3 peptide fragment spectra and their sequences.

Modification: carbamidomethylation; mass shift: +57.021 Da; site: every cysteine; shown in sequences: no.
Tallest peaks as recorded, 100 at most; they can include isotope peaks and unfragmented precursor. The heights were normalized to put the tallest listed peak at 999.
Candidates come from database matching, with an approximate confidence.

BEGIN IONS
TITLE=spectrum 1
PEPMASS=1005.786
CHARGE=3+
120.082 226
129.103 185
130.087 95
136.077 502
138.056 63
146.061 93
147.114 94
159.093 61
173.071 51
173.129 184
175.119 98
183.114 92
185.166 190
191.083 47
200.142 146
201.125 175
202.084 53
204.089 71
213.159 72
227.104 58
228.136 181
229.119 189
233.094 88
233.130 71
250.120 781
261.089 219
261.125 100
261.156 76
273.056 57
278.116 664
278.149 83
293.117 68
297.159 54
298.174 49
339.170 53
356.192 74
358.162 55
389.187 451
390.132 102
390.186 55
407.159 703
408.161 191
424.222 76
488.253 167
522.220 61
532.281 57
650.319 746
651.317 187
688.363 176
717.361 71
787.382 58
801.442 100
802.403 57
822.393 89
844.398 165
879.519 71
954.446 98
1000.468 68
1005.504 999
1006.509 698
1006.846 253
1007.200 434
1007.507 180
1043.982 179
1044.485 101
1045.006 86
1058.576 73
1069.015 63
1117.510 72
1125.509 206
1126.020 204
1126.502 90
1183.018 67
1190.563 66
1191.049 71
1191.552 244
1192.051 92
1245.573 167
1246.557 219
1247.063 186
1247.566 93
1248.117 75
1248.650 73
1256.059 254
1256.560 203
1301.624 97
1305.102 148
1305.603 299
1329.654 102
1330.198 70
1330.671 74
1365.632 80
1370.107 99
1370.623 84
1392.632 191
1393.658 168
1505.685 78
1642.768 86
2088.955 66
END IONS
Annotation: 147.114 (y1), 261.156 (y2), 424.222 (y3), 650.319 (y5), 787.382 (y6), 844.398 (y7), 1245.573 (y10), 1392.632 (y11), 1642.768 (y13), 1000.468 (y16(2+)), 1043.982 (y17(2+)), 1125.509 (y18(2+)), 1191.049 (y19(2+)), 1305.102 (y21(2+)), 278.116 (b2), 407.159 (b3), 129.103 (y1-H2O), 130.087 (y1-NH3), 954.446 (y8-H2O), 1246.557 (y20-H2O(2+)), 261.089 (b2-NH3), 390.132 (b3-NH3), 250.120 (a2), 173.129 (int(SI-CO)), 183.114 (int(SI-H2O)), 201.125 (int(SI)), 227.104 (int(PE)), 229.119 (int(EV)), 293.117 (int(YE)), 358.162 (int(EVE)), 120.082 (imm F), 136.077 (imm Y), 408.161 (b3 iso1), 651.317 (y5 iso1), 1044.485 (y17(2+) iso1), 1126.020 (y18(2+) iso1), 1247.063 (y20-H2O(2+) iso1), 1247.566 (y20-H2O(2+) iso2), 1305.603 (y21(2+) iso1)
Suggested sequence: NYEVEMYSIEDHLFCIQGHPEYNK, probability 0.99

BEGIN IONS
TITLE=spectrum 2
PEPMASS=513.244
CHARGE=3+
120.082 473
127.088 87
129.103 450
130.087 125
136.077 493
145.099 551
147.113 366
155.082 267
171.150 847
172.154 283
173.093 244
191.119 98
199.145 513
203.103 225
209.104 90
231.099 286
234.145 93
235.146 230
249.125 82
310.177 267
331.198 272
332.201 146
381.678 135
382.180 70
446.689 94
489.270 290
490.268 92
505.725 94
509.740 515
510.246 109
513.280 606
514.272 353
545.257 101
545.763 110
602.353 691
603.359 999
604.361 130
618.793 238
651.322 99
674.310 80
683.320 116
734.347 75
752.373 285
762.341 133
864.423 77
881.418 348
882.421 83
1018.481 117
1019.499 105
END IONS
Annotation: 147.113 (y1), 310.177 (y2), 651.322 (y5), 752.373 (y6), 881.418 (y7), 1018.481 (y8), 509.740 (y8(2+)), 545.257 (y9(2+)), 618.793 (y10(2+)), 683.320 (y11(2+)), 173.093 (b2), 129.103 (y1-H2O), 130.087 (y1-NH3), 249.125 (y4-NH3(2+)), 674.310 (y11-H2O(2+)), 155.082 (b2-H2O), 145.099 (a2), 203.103 (int(TE-CO)), 209.104 (int(AH)), 231.099 (int(TE)), 120.082 (imm F), 136.077 (imm Y), 510.246 (y8(2+) iso1), 545.763 (y9(2+) iso1), 882.421 (y7 iso1)
Suggested sequence: ATEFAHETHGFYK, probability 0.99

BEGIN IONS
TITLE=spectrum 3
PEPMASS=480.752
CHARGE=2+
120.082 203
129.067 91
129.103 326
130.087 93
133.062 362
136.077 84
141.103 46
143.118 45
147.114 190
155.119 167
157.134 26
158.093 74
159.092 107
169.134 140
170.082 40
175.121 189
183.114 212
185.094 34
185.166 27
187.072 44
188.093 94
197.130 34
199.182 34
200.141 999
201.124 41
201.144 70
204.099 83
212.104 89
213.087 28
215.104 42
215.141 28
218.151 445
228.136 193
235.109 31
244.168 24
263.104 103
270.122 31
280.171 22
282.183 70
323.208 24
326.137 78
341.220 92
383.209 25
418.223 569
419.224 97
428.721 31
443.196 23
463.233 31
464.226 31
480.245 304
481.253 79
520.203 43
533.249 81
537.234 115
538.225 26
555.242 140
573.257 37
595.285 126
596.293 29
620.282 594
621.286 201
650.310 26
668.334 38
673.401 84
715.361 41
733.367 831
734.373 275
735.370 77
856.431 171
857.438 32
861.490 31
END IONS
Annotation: 175.121 (y1), 418.223 (y3), 533.249 (y4), 620.282 (y5), 733.367 (y6), 228.136 (b2), 341.220 (b3), 158.093 (y1-NH3), 715.361 (y6-H2O), 323.208 (b3-H2O), 200.141 (a2), 183.114 (int(LS-H2O)), 201.124 (int(LS)), 159.092 (imm W), 201.144 (a2 iso1), 419.224 (y3 iso1), 621.286 (y5 iso1), 734.373 (y6 iso1), 735.370 (y6 iso2)
Suggested sequence: NLLSDGWR, probability 0.99

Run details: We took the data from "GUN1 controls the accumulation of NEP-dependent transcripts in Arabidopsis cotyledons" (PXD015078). Derived from Arabidopsis thaliana. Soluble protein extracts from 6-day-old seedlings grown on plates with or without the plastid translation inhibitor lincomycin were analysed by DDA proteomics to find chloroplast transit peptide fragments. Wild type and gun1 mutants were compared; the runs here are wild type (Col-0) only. Sample details: strain: Col-0; genotype: wild type; material: seedlings (cotyledons); treatment: lincomycin; time: 6 days after sowing; extract: soluble protein fraction. Enzyme used for proteolysis: trypsin. Spectrometer: Q Exactive.